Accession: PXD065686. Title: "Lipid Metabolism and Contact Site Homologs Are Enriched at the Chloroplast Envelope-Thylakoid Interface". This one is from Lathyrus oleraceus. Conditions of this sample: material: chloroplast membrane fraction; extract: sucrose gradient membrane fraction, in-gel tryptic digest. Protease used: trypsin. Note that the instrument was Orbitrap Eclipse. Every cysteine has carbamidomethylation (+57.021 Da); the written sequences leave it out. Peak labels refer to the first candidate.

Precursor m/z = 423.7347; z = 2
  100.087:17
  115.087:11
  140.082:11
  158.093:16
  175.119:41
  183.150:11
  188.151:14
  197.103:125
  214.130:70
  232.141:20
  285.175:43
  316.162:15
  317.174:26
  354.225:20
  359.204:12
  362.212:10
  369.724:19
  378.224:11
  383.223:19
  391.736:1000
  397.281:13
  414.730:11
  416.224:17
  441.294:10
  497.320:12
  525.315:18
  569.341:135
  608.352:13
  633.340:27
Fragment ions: 175.119 y1, 633.340 y5, 317.174 y5++, 214.130 b2, 525.315 b5, 158.093 y1-NH3, 359.204 y3-CH4SO, 569.341 y5-CH4SO, 285.175 y5-CH4SO++, 197.103 b2-NH3, 608.352 b6-CH4SO, 497.320 a5, 391.736 precursor-CH4SO++, 414.730 precursor-H2O++
Peptide candidates:
- GRPLTM[Oxidation]R 98%
Formula: C34H63N13O10S
Error: +0.8 ppm
Bond coverage: 3 of 6
Species: Pisum sativum
Neutral mass: 845.455 Da
Order taken from the database: G1-R2, P3-T5